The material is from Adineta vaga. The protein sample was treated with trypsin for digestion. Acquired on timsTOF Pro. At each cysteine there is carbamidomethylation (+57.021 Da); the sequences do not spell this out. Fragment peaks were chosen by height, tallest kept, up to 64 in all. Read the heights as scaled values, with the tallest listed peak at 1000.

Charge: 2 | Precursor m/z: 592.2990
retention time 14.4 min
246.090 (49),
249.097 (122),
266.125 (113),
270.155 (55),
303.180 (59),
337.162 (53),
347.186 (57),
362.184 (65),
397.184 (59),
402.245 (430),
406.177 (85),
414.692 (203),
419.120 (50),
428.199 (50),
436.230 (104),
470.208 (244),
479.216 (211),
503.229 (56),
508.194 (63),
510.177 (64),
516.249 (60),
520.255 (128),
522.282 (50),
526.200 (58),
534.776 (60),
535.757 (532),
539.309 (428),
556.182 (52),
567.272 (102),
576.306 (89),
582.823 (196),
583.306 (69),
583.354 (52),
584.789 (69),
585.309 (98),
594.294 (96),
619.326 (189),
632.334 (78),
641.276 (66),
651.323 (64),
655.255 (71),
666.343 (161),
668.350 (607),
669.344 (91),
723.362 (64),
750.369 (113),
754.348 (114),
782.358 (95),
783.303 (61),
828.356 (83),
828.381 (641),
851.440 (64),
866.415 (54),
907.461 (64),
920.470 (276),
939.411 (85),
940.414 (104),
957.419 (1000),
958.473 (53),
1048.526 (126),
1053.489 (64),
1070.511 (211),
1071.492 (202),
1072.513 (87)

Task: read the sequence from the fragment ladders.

In neutral form, the 2+ precursor at m/z 592.2990 has a mass of 1182.583 Da.

y series, read from the C-terminus, beginning at water plus a proton (19.018):
y2 303.180: +284.162 = a gap consistent with Q + R
y3 402.245: +99.065 = V
y4 539.309: +137.064 = H
y5 668.350: +129.041 = E
y6 828.381: +160.031 = C(+57.02)
y7 957.419: +129.038 = E
y8 1070.511: +113.092 = L/I
Last y -> MH+ (whole peptide): 113.08 = L/I

We read the b series from the N-terminus, starting from a proton (1.007):
b 516.249: +515.242 = a stretch of undetermined residues
b 782.358: +266.109 = a gap consistent with E + H
The last b ion falls 383.22 short of MH+ minus water, which corresponds to a stretch of undetermined residues

Result: LLECEHV[gap 284.162], incomplete where a mass is shown. L = Leu or Ile.

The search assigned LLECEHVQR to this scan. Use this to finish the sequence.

284.162 Da is QR, whose residues add up to 284.160.
Its calculated mass is 1182.582 Da, and the precursor gives 1182.583.

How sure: 0.99
Fragment ions: y4^2 at 270.155, y2 at 303.180, y3 at 402.245, y6-NH3^2 at 406.177, y6^2 at 414.692, y7-H2O^2 at 470.208, y7^2 at 479.216, b4 at 516.249, y4-NH3 at 522.282, y8^2 at 535.757, y4 at 539.309, internal ECEH at 556.182, y5-NH3 at 651.323, y5 at 668.350, b6 at 782.358, y6 at 828.381, y7-H2O at 939.411, y7 at 957.419, y8-NH3 at 1053.489, y8 at 1070.511
Probably co-isolated: HQAVMVGMGQK/2 at m/z 593.30, with b2 at 266.125, b3 at 337.162, b4 at 436.230, y5 at 520.255, b5 at 567.272, y6 at 619.326, b6 at 666.343, b7 at 723.362, y7 at 750.369, y9 at 920.470, y10 at 1048.526